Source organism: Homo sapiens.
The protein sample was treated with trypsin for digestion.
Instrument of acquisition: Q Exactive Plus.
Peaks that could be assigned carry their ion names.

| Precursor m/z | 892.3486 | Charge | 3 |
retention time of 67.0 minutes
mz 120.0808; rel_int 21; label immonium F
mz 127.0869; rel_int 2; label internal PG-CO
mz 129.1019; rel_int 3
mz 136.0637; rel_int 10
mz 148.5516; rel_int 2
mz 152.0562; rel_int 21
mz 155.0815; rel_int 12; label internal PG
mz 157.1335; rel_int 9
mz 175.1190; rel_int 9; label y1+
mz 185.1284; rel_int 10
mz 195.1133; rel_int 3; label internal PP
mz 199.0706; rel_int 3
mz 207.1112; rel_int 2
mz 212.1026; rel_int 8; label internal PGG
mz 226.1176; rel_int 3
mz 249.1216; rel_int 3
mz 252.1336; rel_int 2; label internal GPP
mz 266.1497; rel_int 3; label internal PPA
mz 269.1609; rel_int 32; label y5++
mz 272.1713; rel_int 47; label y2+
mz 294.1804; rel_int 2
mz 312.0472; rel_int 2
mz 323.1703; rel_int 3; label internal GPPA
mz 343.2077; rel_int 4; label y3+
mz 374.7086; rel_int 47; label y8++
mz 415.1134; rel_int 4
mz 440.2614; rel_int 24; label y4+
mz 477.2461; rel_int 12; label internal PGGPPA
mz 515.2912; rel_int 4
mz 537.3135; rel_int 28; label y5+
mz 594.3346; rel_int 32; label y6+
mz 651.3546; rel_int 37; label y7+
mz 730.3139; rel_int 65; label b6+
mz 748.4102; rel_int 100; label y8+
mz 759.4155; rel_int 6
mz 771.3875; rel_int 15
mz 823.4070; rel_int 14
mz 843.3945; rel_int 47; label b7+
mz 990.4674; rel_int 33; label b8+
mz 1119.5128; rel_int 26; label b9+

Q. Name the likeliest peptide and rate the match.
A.
1. (pyro)-QRPSYDIFEDS(ph)DDS(ph)EPGGPPAPR - secure

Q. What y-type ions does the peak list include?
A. y1, y2, y3, y4, y5, y6, y7 and y8.